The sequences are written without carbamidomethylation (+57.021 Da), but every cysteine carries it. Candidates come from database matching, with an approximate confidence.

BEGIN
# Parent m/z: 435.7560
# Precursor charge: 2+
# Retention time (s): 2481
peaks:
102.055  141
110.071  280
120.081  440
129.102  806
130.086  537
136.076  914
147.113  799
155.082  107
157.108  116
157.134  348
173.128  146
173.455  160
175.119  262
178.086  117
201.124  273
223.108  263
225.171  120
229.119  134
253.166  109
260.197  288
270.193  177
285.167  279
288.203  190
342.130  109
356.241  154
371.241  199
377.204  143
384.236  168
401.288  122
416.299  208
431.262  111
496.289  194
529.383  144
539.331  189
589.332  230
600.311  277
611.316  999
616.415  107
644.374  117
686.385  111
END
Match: RIPEDLK
Match probability: 95%
Mods: none; Molecular formula: C38H67N11O12; Precursor mass error: +0.4 ppm; Share of listed intensity explained: 39%; Bonds covered: 4 of 6; Protein's organism: Fusobacterium nucleatum; Measured neutral mass: 869.497 Da
Interpreted peaks: 102.055 imm(E) | 129.102 y1-H2O | 130.086 y1-NH3 | 147.113 y1 | 253.166 b2-NH3 | 260.197 y2 | 270.193 b2 | 342.130 internal-PED | 496.289 b4 | 611.316 b5

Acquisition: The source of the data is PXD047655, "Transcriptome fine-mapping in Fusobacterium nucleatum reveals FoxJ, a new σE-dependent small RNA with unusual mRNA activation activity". The sample was obtained from Fusobacterium nucleatum subsp. nucleatum ATCC 23726. The protease used was trypsin. Instrument = Orbitrap Fusion; fragmentation = HCD.